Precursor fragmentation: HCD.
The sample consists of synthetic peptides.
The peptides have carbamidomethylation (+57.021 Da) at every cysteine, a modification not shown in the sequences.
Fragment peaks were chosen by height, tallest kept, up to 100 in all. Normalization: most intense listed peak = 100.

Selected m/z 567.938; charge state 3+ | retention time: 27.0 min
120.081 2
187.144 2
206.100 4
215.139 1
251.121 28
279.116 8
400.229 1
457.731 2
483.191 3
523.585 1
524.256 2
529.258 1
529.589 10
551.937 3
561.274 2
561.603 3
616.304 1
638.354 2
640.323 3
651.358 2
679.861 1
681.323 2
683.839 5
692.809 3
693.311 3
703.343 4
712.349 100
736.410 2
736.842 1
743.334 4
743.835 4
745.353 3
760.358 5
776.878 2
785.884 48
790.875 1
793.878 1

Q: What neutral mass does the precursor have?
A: 1700.792 Da = 3 × (m/z − 1.00728).

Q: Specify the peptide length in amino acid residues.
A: Residue count: 15.

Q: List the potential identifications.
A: MFGSSRYLGSSEQPR (0.99)

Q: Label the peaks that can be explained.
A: 400.229 [y3], 616.304 [y5], 703.343 [y6], 760.358 [y7], 640.323 [y11(2+)], 683.839 [y12(2+)], 712.349 [y13(2+)], 785.884 [y14(2+)], 524.256 [y14(3+)], 279.116 [b2], 743.334 [y7-17], 776.878 [y14-18(2+)], 251.121 [a2], 120.081 [immonium F]